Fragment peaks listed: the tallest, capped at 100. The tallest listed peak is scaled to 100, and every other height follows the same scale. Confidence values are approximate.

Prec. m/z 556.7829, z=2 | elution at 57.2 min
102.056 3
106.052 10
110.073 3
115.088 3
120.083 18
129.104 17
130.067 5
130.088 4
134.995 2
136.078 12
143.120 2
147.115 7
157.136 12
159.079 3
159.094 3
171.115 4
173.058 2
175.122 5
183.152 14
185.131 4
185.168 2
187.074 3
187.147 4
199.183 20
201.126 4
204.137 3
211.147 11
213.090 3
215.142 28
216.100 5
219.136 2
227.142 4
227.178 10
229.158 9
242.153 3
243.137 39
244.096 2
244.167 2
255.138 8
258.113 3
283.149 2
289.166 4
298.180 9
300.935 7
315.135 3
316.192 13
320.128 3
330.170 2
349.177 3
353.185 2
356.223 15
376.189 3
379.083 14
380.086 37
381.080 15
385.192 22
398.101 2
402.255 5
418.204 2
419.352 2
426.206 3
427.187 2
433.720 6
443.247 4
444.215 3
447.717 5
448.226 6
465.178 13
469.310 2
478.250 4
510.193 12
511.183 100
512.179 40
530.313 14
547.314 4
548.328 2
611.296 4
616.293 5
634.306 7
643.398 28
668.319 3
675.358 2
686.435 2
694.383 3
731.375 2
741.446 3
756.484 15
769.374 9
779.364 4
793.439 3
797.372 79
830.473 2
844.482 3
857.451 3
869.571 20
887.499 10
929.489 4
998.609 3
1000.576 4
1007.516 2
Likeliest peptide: DGFKWYPLS, 99%
Modifications: none; Molecular formula: C55H73N11O14; Calculated monoisotopic mass: 1111.5338 Da; Explained intensity: 23%; Bond coverage: 7 of 8; Species: Brochothrix thermosphacta; Residues the ladder does not order: D1-G2
Fragment matches: 106.052 = y1 +S | 219.136 = y2 +L | 316.192 = y3 +P | 793.439 = y6 +KWY | 173.058 = b2 +DG | 320.128 = b3 +F | 448.226 = b4 +K | 634.306 = b5 +W | 797.372 = b6 +Y | 447.717 = b7^2+ +P | 1007.516 = b8 +L | 201.126 = y2-H2O | 298.180 = y3-H2O | 216.100 = b4-NH3^2+ | 616.293 = b5-H2O | 779.364 = b6-H2O | 769.374 = a6 | 478.250 = internal KWY | 120.083 = imm. F | 136.078 = imm. Y | 159.094 = imm. W
Probable co-eluting peptide: LELLLQLNR (2+, m/z 556.35): 175.122 = y1 | 243.137 = b2 | 289.166 = y2 | 356.223 = b3 | 402.255 = y3 | 469.310 = b4 | 530.313 = y4 | 643.398 = y5 | 756.484 = y6 | 869.571 = y7 | 998.609 = y8

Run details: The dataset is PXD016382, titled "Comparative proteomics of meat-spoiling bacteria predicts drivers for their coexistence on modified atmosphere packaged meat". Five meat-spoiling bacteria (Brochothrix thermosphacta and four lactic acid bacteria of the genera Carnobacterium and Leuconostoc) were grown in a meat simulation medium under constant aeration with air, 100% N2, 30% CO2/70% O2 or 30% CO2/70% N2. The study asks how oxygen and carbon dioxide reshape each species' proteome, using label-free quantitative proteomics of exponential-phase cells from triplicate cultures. Enzyme: trypsin. Fragmentation by HCD; spectra measured on Q Exactive HF-X.